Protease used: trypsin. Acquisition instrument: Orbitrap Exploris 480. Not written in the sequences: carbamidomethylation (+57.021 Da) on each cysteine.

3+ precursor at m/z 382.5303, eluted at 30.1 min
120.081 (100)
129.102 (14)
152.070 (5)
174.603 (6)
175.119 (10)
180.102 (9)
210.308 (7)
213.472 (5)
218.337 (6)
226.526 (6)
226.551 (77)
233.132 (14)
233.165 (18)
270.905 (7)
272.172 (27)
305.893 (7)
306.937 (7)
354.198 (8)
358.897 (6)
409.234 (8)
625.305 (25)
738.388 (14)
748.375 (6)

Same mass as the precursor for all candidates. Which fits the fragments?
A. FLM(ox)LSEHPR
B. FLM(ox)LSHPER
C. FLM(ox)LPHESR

Option: A; peptide: FLM(ox)LSEHPR. Matches among the b and y ions: 5 for A, 3 for B and 3 for C.

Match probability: 0.99
Ion assignments: immonium F at 120.081, y1 at 175.119, a2 at 233.165, y2 at 272.172, y3 at 409.234, y5 at 625.305, y6 at 738.388